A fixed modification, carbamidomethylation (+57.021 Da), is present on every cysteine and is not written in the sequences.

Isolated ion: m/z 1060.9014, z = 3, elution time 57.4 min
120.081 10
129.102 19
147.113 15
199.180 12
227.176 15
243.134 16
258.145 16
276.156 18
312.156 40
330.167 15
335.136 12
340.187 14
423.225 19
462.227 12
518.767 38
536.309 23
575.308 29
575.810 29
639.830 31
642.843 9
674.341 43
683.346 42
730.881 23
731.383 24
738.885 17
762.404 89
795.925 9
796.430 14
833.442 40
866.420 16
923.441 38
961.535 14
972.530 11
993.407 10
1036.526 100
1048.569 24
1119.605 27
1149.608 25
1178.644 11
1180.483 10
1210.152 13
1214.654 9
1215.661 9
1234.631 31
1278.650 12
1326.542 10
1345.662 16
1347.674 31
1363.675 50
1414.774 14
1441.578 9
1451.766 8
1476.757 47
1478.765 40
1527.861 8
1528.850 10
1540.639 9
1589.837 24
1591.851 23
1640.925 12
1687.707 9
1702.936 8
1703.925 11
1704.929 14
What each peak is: y1 147.113 | y2 276.156 | y3 423.225 | y4 536.309 | y6 762.404 | y7 833.442 | y8 961.535 | y9 1048.569 | y10 1119.605 | y11 1234.631 | y12 1363.675 | y13 1476.757 | y13²⁺ 738.885 | y14 1589.837 | y15 1702.936 | b7 866.420 | b8 923.441 | b8²⁺ 462.227 | b9 1036.526 | b9²⁺ 518.767 | b10 1149.608 | b10²⁺ 575.308 | b11 1278.650 | b11²⁺ 639.830 | b12²⁺ 683.346 | b13 1478.765 | b14 1591.851 | b14²⁺ 796.430 | b15 1704.929 | b22²⁺ 1210.152 | y1-H2O 129.102 | y2-H2O 258.145 | y12-H2O 1345.662 | b6-CH4SO 731.383 | b9-CH4SO 972.530 | b11-CH4SO 1214.654 | b12-H2O 1347.674 | b12-H2O²⁺ 674.341 | b13-CH4SO 1414.774 | b13-H2O²⁺ 730.881 | b14-CH4SO 1527.861 | int II-CO 199.180 | int II 227.176 | int IE 243.134 | int IES-H2O 312.156 | int IES 330.167 | int PEL 340.187 | imm. F 120.081 | b10²⁺ M+1 575.810 | b11-CH4SO M+1 1215.661 | y15 M+1 1703.925
Peptide: RLYNM(ox)TAGIIESLLLIEDASKAPELFEK 0.50 / RLYNM(ox)TAGIIESLLLLEDASKAPELFEK 0.50

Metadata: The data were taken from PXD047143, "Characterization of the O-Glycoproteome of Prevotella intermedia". The sample originates from Prevotella intermedia ATCC 25611 = DSM 20706. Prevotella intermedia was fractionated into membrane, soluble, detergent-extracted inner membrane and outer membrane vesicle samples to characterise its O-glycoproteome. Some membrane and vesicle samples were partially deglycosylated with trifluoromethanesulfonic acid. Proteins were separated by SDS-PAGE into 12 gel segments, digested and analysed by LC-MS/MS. The sample: strain: ATCC 25611. Peptides were produced with trypsin as the protease. Measured on Orbitrap Fusion Lumos.